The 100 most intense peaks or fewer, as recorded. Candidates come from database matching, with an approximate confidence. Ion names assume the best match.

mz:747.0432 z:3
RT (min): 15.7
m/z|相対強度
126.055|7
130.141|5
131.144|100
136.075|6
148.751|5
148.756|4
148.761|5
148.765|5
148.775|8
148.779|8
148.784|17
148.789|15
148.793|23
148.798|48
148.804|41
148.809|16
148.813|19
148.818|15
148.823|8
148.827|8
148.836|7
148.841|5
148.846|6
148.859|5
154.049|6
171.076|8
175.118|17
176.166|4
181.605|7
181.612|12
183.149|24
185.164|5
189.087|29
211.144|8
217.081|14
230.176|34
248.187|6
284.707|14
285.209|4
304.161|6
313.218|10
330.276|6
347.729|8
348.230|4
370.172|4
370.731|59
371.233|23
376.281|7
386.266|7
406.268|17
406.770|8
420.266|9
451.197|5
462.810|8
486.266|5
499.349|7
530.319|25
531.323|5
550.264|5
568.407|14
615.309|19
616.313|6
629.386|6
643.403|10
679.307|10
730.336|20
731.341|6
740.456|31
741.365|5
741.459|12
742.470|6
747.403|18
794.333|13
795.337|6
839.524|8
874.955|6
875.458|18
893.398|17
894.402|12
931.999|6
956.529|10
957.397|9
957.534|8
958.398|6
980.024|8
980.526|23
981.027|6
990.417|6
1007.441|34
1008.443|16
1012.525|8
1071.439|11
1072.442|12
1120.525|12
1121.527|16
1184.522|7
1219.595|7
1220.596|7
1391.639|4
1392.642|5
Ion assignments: [(175.118, "y1 +R"), (304.161, "y2 +E"), (451.197, "y3 +M(+15.99)"), (550.264, "y4 +V"), (679.307, "y5 +E"), (794.333, "y6 +D"), (957.397, "y7 +Y"), (1071.439, "y8 +N"), (1184.522, "y9 +L"), (217.081, "b2 +SE"), (956.529, "b7"), (486.266, "y4-CH4SO"), (615.309, "y5-CH4SO"), (730.336, "y6-CH4SO"), (893.398, "y7-CH4SO"), (1007.441, "y8-CH4SO"), (1120.525, "y9-CH4SO"), (1219.595, "y10-CH4SO"), (1391.639, "y12-CH4SO"), (189.087, "a2"), (741.365, "prec-NH3 3+"), (136.075, "imm Y"), (130.141, "tag reporter"), (131.144, "tag reporter"), (616.313, "y5-CH4SO isotope"), (731.341, "y6-CH4SO isotope"), (795.337, "y6 isotope"), (894.402, "y7-CH4SO isotope"), (957.534, "b7 isotope"), (958.398, "y7 isotope"), (1008.443, "y8-CH4SO isotope"), (1072.442, "y8 isotope"), (1121.527, "y9-CH4SO isotope"), (1220.596, "y10-CH4SO isotope"), (1392.642, "y12-CH4SO isotope")]
Potential peptides:
1. SEPIK(+229.16)GDVLNYDEVM(+15.99)ER | strong, 90%
Mods: a TMT 6/10/11-plex tag on K5 and oxidation on M15; Chemical formula: C93[13C]4H156N23[15N]O34S; Theoretical neutral mass: 2238.1041 Da; Error: +1.6 ppm; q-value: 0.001; Species: Escherichia coli; Precursor neutral mass: 2238.108 Da

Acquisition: The sample was prepared from Escherichia coli. Experimental condition: strain: DH5-alpha; material: cell lysate digest; medium: LB broth. Protease for the digest: trypsin. Acquisition: HCD on Orbitrap Fusion.